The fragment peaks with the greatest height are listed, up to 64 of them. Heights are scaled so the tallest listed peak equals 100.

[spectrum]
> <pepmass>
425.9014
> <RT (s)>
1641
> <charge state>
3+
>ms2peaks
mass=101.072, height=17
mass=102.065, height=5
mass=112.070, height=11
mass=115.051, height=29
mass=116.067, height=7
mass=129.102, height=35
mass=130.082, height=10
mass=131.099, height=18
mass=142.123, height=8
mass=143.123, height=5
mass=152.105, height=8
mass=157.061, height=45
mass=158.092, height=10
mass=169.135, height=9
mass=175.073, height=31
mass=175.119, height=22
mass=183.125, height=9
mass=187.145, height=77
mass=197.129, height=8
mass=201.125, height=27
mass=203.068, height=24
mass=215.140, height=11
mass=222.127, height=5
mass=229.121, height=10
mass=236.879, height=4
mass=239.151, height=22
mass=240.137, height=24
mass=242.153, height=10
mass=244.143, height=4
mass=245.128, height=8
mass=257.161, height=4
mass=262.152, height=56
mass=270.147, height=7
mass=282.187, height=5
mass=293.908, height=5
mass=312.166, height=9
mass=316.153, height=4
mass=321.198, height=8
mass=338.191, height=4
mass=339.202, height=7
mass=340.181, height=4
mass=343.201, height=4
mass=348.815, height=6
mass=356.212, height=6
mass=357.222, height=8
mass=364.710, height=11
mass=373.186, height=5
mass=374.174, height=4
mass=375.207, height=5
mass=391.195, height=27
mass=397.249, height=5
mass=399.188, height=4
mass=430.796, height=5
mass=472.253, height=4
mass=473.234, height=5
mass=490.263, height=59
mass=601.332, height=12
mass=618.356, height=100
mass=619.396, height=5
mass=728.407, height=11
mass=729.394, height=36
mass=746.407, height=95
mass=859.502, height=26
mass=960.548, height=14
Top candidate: SDLTIQKVESR
Est. probability: 0.99
Calculated monoisotopic mass: 1274.6830 Da; Matched intensity: 65%; Cleavages seen: 9 of 10; Protein match: O-succinylbenzoate synthase and related enzymes (Cgl2401, Q8NN12); Position in protein: 2-12; Protein's organism: Corynebacterium glutamicum
Peak assignments: 101.072 is imm Q; 158.092 is y_1-17; 175.073 is a_2; 175.119 is y_1; 187.145 is int LT-28; 197.129 is int LT-18; 203.068 is b_2; 215.140 is int LT; 242.153 is int IQ; 244.143 is y_2-18; 245.128 is y_2-17; 257.161 is int QK; 262.152 is y_2; 316.153 is b_3; 343.201 is int TIQ; 364.710 is y_6-18^2; 373.186 is y_3-18; 374.174 is y_3-17; 391.195 is y_3; 399.188 is b_4-18; 472.253 is y_4-18; 473.234 is y_4-17; 490.263 is y_4; 601.332 is y_5-17; 618.356 is y_5; 728.407 is y_6-18; 729.394 is y_6-17; 746.407 is y_6; 859.502 is y_7; 960.548 is y_8

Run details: In terms of species, the sample is from Corynebacterium glutamicum ATCC 13032. Sample details: strain: ATCC 13032; genotype: wild type; material: cells; medium: glucose minimal medium; time: late exponential phase; treatment: regular iron; dose: 36 µM iron. The digesting enzyme was trypsin. Acquisition instrument: TripleTOF 6600.